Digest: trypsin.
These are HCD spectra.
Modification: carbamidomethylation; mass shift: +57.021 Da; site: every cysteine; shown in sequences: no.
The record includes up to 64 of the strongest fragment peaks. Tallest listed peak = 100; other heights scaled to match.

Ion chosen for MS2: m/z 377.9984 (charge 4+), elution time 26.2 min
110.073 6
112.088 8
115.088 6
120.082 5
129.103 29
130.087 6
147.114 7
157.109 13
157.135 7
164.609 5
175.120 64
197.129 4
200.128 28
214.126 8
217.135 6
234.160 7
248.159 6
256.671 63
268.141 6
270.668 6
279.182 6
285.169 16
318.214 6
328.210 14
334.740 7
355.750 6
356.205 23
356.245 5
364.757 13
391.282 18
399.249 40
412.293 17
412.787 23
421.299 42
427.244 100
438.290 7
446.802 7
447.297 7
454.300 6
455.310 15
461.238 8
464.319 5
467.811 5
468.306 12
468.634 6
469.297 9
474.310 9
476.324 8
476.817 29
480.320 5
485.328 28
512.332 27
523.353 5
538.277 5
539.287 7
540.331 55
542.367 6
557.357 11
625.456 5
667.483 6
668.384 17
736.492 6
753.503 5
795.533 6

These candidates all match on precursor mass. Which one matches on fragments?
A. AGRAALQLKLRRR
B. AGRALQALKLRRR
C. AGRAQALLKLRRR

It is A, AGRAALQLKLRRR. b and y ions matched in the spectrum: 11 for A, 7 for B and 6 for C.

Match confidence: confident, 99%
Assignments: b5 (427.244), y1 (175.120), b6 (540.331), y6^2 (421.299), a5 (399.249), y7-NH3^2 (476.817), y7^2 (485.328), a6 (512.332), b4 (356.205), y6-NH3^2 (412.787), b7 (668.384), b3 (285.169), a4 (328.210), y5^2 (364.757), y1-H2O (157.109), R-NH3 immonium (112.088), b5^2 (214.126), b3-NH3 (268.141), b6^2 (270.668), y5-NH3^2 (356.245)